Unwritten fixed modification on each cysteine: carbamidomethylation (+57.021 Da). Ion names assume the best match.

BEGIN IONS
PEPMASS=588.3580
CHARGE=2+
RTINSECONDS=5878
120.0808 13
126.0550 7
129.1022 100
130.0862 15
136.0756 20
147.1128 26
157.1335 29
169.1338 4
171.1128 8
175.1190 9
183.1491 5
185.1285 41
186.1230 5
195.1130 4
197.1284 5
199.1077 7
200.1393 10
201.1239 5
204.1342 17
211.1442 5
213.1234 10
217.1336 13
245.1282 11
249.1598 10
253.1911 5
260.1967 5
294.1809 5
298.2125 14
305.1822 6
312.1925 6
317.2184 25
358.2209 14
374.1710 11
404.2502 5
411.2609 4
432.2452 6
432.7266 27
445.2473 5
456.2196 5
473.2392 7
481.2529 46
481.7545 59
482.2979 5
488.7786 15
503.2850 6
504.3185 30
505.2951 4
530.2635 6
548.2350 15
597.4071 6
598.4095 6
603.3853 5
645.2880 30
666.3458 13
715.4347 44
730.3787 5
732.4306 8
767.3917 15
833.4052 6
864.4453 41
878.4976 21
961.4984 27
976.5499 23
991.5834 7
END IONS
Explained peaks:
  147.1128 y1
  305.1822 y3
  404.2502 y4
  505.2951 y5
  715.4347 y7
  358.2209 y7^2
  878.4976 y8
  991.5834 y9
  185.1285 b2
  298.2125 b3
  129.1022 y1-H2O
  130.0862 y1-NH3
  157.1335 a2
  294.1809 int. PLT-H2O
  312.1925 int. PLT
  411.2609 int. PLTV
  482.2979 int. PLTVA
  136.0756 Imm-Y
Best hit: ALIYPLTVASK
Reliability: firm
Competing matches: n/a
Mods: none | Theoretical neutral mass: 1174.6962 Da | Mass error: +4.5 ppm | Share of listed intensity explained: 38% | Cleavages seen: 7 of 10 | Protein: Serine/threonine-protein kinase mTOR (MTOR, P42345) | Residues: 1971-1981 | Termini: one end was not made by the enzyme | Residues whose order the peaks leave open: A1-L2, P5-L6, A9-S10

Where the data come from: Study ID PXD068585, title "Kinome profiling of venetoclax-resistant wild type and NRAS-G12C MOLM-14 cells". The origin of the sample is Homo sapiens. The study asks how acute myeloid leukemia cells become resistant to venetoclax and gilteritinib, with RAS pathway stimulation as the suspected cause. Kinome profiling by multiplexed kinase inhibitor bead enrichment compared MOLM-14 cells with wild type or G12C-mutant NRAS, either treatment-naive or venetoclax resistant. Experimental condition: strain: MOLM-14; material: cells; genotype: NRAS G12C; extract: multiplexed kinase inhibitor bead enrichment. The digest was prepared with trypsin. MS/MS on Q Exactive HF, fragmentation by HCD.